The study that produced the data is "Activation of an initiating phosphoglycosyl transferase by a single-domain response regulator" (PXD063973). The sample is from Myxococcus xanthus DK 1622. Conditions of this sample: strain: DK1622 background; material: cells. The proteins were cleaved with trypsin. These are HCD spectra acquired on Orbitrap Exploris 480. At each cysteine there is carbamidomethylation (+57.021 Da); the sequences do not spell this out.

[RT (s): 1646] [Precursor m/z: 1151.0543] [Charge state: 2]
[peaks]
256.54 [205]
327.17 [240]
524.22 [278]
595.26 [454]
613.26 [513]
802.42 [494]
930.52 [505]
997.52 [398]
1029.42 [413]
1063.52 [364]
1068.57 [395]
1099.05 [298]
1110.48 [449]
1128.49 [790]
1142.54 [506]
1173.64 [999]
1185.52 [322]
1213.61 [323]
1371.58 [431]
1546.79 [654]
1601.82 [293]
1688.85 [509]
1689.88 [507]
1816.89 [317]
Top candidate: GDSGPAGASEEAVGWKPSAASVLAS
Chance of being right: 0.90
Modifications: none; Molecular formula: C98H153N27O37; Theoretical neutral mass: 2300.0921 Da; Bond coverage: 8 of 24; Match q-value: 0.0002; Source protein: Adventurous gliding motility protein AgmX (agmX, Q1D2V2); Protein's organism: Myxococcus xanthus; Observed mass: 2300.094 Da; Residues whose order the peaks leave open: G1-A6, G7-A8, E10-A12, P17-S25
Assigned peaks: {"524.22": "b7-H2O", "595.26": "b8-H2O", "613.26": "b8", "802.42": "y9", "930.52": "y10", "1029.42": "b12", "1110.48": "b13-H2O", "1128.49": "b13", "1142.54": "precursor-NH3^2", "1173.64": "y12", "1185.52": "b14", "1371.58": "b15", "1601.82": "y16", "1688.85": "y17", "1816.89": "y19"}